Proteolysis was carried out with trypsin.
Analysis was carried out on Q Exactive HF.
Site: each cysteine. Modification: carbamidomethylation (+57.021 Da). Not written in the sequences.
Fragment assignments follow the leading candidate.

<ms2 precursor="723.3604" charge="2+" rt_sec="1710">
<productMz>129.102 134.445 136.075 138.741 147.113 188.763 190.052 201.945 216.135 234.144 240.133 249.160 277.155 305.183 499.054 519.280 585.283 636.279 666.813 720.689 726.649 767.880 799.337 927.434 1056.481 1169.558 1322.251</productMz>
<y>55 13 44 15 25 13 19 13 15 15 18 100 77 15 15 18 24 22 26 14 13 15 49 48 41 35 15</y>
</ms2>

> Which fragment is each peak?
147.113 -> y1+, 234.144 -> y2+, 305.183 -> y3+, 636.279 -> y6+, 799.337 -> y7+, 927.434 -> y8+, 1056.481 -> y9+, 1169.558 -> y10+, 585.283 -> y10++, 666.813 -> y11++, 277.155 -> b2+, 519.280 -> b4+, 129.102 -> y1-H2O+, 216.135 -> y2-H2O+, 249.160 -> a2+, 136.075 -> imm. Y

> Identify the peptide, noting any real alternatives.
LYIEKYESDASK (confident)

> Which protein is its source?
Phosphoglucomutase (ASPBRDRAFT_26569, A0A1L9UWS2), residues 509 to 520.

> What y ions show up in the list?
y1, y2, y3, y6, y7, y8, y9, y10 and y11.

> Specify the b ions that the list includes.
b2 and b4.